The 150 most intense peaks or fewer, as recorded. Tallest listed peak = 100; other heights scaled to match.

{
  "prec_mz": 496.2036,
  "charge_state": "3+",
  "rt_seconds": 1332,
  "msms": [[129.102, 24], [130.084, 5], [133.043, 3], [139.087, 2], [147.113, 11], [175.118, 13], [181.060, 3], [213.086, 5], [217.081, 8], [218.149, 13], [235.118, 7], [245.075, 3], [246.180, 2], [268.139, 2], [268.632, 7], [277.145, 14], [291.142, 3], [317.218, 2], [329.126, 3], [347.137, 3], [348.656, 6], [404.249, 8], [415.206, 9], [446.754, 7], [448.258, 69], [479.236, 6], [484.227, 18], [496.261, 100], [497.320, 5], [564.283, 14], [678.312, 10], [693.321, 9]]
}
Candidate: GSRNS(ph)PDEC(cam)SVAK
Estimated confidence: probable, 95%
PTMs: phosphorylation on S5 and carbamidomethylation on C9
Molecular formula: C54H92N19O26PS
Calculated mass: 1485.5919 Da
Share of listed intensity explained: 33%
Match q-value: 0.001
Measured neutral mass: 1485.589 Da
Specificity: one end was not made by the enzyme
Fragment ions: 147.113 (y1 +K), 218.149 (y2 +A), 317.218 (y3 +V), 404.249 (y4 +S), 564.283 (y5 +C(cam)), 693.321 (y6 +E), 415.206 (b4), 129.102 (y1-H2O), 130.084 (y1-NH3), 484.227 (b5-H3PO4), 291.142 (b6-H3PO4²⁺), 348.656 (b7-H3PO4²⁺), 329.126 (internal C(cam)SV-H2O), 347.137 (internal C(cam)SV), 133.043 (immonium C(cam))

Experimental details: Sampled organism(s): Homo sapiens. Recorded for this sample: material: cancer cell line. Enzyme: trypsin. The instrument in this experiment was Q Exactive Plus.